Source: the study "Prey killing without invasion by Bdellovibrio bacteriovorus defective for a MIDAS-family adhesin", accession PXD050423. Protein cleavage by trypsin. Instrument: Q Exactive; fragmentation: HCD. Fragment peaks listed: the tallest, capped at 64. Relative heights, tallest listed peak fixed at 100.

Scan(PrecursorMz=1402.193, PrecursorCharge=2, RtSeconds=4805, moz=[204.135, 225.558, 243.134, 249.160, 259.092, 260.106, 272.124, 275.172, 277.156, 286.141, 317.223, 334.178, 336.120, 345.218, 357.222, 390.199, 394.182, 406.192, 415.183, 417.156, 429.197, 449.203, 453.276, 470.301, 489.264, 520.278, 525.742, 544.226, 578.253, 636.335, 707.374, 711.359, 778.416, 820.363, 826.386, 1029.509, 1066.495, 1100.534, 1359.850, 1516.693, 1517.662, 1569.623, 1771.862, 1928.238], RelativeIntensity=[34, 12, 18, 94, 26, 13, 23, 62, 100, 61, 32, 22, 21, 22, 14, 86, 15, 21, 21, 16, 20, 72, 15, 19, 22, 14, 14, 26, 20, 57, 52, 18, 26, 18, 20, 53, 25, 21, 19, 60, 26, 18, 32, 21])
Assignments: 204.135 -> y2 +GK, 275.172 -> y3 +A, 390.199 -> y4 +D, 489.264 -> y5 +V, 636.335 -> y6 +F, 707.374 -> y7 +A, 778.416 -> y8 +A, 1029.509 -> y11 +GGH, 1100.534 -> y12 +A, 1516.693 -> y15 +C(cam)QQ, 1771.862 -> y18 +GVV, 277.156 -> b2 +YL, 249.160 -> a2, 243.134 -> internal LE, 259.092 -> internal EE, 260.106 -> internal VC(cam), 272.124 -> internal VDG, 286.141 -> internal DGL, 415.183 -> internal DGLE, 417.156 -> internal C(cam)QQ, 429.197 -> internal GLEE
Interpretation: YLVDGLEEIGVVC(cam)QQAGGHAAFVDAGK
Estimated confidence: 0.90
Next best: none
Modified residues: carbamidomethylation on C13
Chemical formula: C123H191N33O40S
Matched intensity: 64%
Cleavages seen: 12 of 26
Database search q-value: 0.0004
Termini: one end was not made by the enzyme
Order not shown by the fragments: Y1-L2, V3-I9, G10-V12, C13-Q15, G17-H19, G26-K27